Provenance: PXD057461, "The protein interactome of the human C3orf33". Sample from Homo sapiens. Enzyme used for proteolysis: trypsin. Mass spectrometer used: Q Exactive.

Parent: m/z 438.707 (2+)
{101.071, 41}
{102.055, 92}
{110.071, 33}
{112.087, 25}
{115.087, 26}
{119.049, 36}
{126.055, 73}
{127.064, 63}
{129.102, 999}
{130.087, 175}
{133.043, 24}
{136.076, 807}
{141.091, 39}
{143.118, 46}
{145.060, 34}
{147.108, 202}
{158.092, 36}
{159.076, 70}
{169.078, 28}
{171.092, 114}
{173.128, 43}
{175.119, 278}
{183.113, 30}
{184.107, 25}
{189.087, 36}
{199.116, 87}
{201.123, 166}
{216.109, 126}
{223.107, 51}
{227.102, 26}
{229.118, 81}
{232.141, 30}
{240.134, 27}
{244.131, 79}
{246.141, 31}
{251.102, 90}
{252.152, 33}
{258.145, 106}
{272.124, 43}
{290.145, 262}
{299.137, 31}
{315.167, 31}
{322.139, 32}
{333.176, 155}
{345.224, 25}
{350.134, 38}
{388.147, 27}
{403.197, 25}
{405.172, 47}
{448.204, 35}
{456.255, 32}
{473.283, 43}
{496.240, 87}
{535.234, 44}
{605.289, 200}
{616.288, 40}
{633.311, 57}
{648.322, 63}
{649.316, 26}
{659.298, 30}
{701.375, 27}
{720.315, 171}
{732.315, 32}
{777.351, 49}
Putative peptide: (cam)-VDSIDDR
Confidence: fair
Alternatives: -
Measured neutral mass: 875.399 Da
Peak identities:
{101.071, 41} (n/a)
{102.055, 92} (n/a)
{110.071, 33} (n/a)
{112.087, 25} (imm. R-NH3)
{115.087, 26} (n/a)
{119.049, 36} (n/a)
{126.055, 73} (n/a)
{127.064, 63} (n/a)
{129.102, 999} (a1)
{130.087, 175} (n/a)
{133.043, 24} (n/a)
{136.076, 807} (n/a)
{141.091, 39} (n/a)
{143.118, 46} (n/a)
{145.060, 34} (n/a)
{147.108, 202} (n/a)
{158.092, 36} (y1-NH3)
{159.076, 70} (n/a)
{169.078, 28} (n/a)
{171.092, 114} (n/a)
{173.128, 43} (n/a)
{175.119, 278} (y1)
{183.113, 30} (n/a)
{184.107, 25} (n/a)
{189.087, 36} (n/a)
{199.116, 87} (n/a)
{201.123, 166} (n/a)
{216.109, 126} (n/a)
{223.107, 51} (n/a)
{227.102, 26} (n/a)
{229.118, 81} (n/a)
{232.141, 30} (n/a)
{240.134, 27} (n/a)
{244.131, 79} (a2)
{246.141, 31} (n/a)
{251.102, 90} (n/a)
{252.152, 33} (n/a)
{258.145, 106} (n/a)
{272.124, 43} (b2)
{290.145, 262} (y2)
{299.137, 31} (n/a)
{315.167, 31} (n/a)
{322.139, 32} (n/a)
{333.176, 155} (n/a)
{345.224, 25} (n/a)
{350.134, 38} (n/a)
{388.147, 27} (y3-NH3)
{403.197, 25} (n/a)
{405.172, 47} (y3)
{448.204, 35} (n/a)
{456.255, 32} (n/a)
{473.283, 43} (n/a)
{496.240, 87} (n/a)
{535.234, 44} (n/a)
{605.289, 200} (y5)
{616.288, 40} (n/a)
{633.311, 57} (n/a)
{648.322, 63} (n/a)
{649.316, 26} (n/a)
{659.298, 30} (n/a)
{701.375, 27} (n/a)
{720.315, 171} (y6)
{732.315, 32} (n/a)
{777.351, 49} (n/a)